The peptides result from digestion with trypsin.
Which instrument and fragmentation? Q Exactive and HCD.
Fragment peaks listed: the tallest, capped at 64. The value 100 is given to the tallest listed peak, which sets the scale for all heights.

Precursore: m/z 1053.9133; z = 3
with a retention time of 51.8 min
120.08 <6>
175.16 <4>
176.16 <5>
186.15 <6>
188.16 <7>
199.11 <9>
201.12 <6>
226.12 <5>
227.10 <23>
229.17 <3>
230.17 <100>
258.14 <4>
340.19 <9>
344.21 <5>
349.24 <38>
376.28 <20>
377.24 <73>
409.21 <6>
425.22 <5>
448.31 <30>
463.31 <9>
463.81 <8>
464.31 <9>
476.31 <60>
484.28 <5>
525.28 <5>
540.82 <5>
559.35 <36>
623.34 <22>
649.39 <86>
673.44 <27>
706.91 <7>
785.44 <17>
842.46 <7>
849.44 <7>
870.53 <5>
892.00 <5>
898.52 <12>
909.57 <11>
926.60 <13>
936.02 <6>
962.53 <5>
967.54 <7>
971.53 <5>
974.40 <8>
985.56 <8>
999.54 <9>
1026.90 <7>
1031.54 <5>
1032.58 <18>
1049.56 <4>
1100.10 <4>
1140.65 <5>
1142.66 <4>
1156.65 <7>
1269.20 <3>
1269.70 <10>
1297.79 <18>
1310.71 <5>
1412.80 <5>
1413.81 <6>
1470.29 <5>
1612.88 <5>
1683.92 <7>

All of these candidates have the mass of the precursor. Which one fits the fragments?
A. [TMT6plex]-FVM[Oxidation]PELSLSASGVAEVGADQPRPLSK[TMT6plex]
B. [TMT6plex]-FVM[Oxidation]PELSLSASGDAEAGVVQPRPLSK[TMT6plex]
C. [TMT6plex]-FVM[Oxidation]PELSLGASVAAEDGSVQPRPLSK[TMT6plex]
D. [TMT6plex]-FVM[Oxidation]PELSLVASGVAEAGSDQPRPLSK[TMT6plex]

Answer: C, [TMT6plex]-FVM[Oxidation]PELSLGASVAAEDGSVQPRPLSK[TMT6plex].

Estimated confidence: 0.99
Peaks accounted for: F immonium = 120.08; int PE-CO = 199.11; int LS = 201.12; int QP = 226.12; int PE = 227.10; tag ion = 230.17; int SLG = 258.14; int PEL = 340.19; a1 = 349.24; y1 = 376.28; b1 = 377.24; a2 = 448.31; y2 = 463.31; y6^2+ = 463.81; y6^2+ M+1 = 464.31; b2 = 476.31; b3-CH4SO = 559.35; b3 = 623.34; y10^2+ = 649.39; y4 = 673.44; y11^2+ = 706.91; b5-CH4SO = 785.44; y14^2+ = 842.46; b5 = 849.44; y15^2+ = 892.00; b6-CH4SO = 898.52; y6-NH3 = 909.57; y6 = 926.60; b6 = 962.53; b7-CH4SO = 985.56; y18^2+ = 999.54; b7-H2O = 1031.54; prec-CH4SO^3+ = 1032.58; b7 = 1049.56; y23^2+ = 1269.20; y10 = 1297.79; y11 = 1412.80; y11 M+1 = 1413.81; y13 = 1612.88; y14 = 1683.92